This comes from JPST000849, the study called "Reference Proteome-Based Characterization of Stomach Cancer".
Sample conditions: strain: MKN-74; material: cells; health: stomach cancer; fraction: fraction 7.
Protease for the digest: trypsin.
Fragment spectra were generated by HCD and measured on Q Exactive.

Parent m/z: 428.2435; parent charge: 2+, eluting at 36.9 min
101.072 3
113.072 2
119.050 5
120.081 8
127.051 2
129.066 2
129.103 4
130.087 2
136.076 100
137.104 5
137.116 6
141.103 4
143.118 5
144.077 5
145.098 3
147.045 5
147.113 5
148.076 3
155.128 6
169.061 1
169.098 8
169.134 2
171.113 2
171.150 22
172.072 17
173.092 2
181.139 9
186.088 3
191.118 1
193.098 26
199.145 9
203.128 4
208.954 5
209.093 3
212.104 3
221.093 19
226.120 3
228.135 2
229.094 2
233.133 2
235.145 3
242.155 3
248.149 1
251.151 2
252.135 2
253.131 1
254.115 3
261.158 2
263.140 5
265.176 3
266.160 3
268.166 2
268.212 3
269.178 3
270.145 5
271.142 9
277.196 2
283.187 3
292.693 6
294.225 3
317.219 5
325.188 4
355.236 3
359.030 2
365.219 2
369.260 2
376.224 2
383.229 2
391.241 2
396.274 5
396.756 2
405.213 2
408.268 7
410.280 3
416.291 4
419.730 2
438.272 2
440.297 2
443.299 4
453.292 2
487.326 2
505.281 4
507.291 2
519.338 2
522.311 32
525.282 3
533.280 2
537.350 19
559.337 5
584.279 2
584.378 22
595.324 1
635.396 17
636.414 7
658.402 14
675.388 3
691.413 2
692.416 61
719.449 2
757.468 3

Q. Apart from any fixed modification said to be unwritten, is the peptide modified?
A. Yes. The peptide carries the following: a heavy SILAC label on R7.

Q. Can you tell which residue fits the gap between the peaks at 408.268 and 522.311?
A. The spacing comes out at 114.043. That corresponds to asparagine (N), residue mass 114.043.

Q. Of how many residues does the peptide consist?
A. It contains 7 residues.

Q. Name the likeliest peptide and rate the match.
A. YGINNIR(+6)
Confidence: 99%

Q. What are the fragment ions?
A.
mz,ion
136.076,Y immonium
143.118,GI-CO internal
171.113,GI internal
181.139,y1
193.098,a2
221.093,b2
228.135,IN internal
229.094,NN internal
277.196,y2-NH3
294.225,y2
391.241,y3-NH3
408.268,y3
419.730,parent-NH3^2+
505.281,y4-NH3
522.311,y4
635.396,y5
675.388,y6-NH3
692.416,y6

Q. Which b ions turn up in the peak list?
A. b2.

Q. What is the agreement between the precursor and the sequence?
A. Since the calculated m/z is 428.2426, the error works out to +2.2 ppm.

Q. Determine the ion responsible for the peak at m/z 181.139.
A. m/z 181.139 represents y1, namely the last residue (R), charge 1+.

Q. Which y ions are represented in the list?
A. y1, y2, y3, y4, y5 and y6.